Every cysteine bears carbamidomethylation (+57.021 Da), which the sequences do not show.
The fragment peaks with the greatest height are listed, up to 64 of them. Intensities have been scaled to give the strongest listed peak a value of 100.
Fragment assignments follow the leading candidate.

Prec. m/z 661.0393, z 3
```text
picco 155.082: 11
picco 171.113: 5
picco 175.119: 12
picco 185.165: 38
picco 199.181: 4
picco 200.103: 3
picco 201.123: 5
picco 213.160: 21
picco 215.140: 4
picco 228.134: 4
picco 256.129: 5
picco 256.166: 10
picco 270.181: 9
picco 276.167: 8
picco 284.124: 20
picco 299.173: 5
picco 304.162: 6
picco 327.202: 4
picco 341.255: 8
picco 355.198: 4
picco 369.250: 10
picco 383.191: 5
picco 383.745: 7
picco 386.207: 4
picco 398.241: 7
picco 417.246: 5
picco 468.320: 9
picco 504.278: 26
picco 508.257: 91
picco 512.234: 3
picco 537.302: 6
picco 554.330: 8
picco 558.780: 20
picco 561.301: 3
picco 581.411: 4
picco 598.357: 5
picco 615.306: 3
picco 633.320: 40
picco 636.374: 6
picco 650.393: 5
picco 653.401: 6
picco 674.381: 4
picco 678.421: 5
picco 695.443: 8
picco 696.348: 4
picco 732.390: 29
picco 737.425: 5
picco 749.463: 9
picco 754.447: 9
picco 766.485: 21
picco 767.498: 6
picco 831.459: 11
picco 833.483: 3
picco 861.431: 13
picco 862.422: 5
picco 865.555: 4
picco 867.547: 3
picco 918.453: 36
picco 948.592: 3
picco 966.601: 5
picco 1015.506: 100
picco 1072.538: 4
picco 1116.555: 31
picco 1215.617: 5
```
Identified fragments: 175.12 y1, 304.16 y2, 417.25 y3, 504.28 y4, 633.32 y5, 732.39 y6, 861.43 y7, 918.45 y8, 1015.51 y9, 508.26 y9^2+, 1116.56 y10, 558.78 y10^2+, 1215.62 y11, 213.16 b2, 270.18 b3, 369.25 b4, 468.32 b5, 695.44 b7, 766.49 b8, 865.56 b9, 966.60 b10, 615.31 y5-18, 678.42 b7-17, 749.46 b8-17, 948.59 b10-18, 185.17 a2, 341.26 a4, 155.08 internal-PG, 171.11 internal-AV, 201.12 internal-VT, 228.13 internal-LN, 256.13 internal-TPG, 256.17 internal-VGV, 284.12 internal-PGE, 299.17 internal-LNA, 327.20 internal-VLN, 355.20 internal-VTPG, 383.19 internal-PGEV, 386.21 internal-NAVT, 398.24 internal-VLNA, 512.23 internal-PGEVE
Top candidate: LVGVVLNAVTPGEVESLER, probability 0.99
PTMs: none | Formula: C87H149N23O29 | Theoretical neutral mass: 1980.0892 Da | Intensity explained: 84% | Backbone bonds with an ion: 16 of 18 | Order not shown by the fragments: L1-V2, L6-N7

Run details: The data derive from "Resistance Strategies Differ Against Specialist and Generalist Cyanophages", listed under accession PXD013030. Proteins were cut into peptides with trypsin. Instrument and fragmentation method: Q Exactive, HCD.